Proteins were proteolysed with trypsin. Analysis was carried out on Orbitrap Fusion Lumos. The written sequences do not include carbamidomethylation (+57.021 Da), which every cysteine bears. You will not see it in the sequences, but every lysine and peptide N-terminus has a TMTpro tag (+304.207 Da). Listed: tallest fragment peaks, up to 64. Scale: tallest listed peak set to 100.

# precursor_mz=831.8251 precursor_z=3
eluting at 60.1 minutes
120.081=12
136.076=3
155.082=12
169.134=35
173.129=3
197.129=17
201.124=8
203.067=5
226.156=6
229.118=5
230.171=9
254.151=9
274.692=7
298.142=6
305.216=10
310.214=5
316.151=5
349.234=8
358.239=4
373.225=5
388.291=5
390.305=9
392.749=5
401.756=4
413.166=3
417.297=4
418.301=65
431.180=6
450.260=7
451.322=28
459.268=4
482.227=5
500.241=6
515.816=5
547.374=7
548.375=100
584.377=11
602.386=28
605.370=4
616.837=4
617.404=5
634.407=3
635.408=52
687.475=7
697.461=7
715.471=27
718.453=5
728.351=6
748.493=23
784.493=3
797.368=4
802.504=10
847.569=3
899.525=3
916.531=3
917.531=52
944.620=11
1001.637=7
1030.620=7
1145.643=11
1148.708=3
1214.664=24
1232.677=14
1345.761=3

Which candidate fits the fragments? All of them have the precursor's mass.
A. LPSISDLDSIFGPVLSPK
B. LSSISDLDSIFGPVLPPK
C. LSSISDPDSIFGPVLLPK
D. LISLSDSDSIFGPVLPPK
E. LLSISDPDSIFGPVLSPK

It's A: LPSISDLDSIFGPVLSPK. Matched fragment ions of the b and y series: 18 for A, 4 for B, 4 for C, 4 for D and 14 for E.

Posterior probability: 0.99
Matched peaks:
y1	451.322
y2	548.375
y2++	274.692
y3	635.408
y4	748.493
y5	847.569
y6	944.620
y7	1001.637
y8	1148.708
b1	418.301
b3	602.386
b4	715.471
b5	802.504
b6	917.531
b7	1030.620
b8	1145.643
b9	1232.677
b10	1345.761
b3-H2O	584.377
b4-H2O	697.461
b5-H2O	784.493
b6-H2O	899.525
b9-H2O	1214.664
a1	390.305
a4	687.475
GP internal	155.082
PV-CO internal	169.134
SI-CO internal	173.129
PV internal	197.129
SI internal	201.124
SD internal	203.067
DL internal	229.118
GPV internal	254.151
ISD-H2O internal	298.142
PVL internal	310.214
ISD internal	316.151
SDLD internal	431.180
PSISD internal	500.241
immonium F	120.081
tag ion	305.216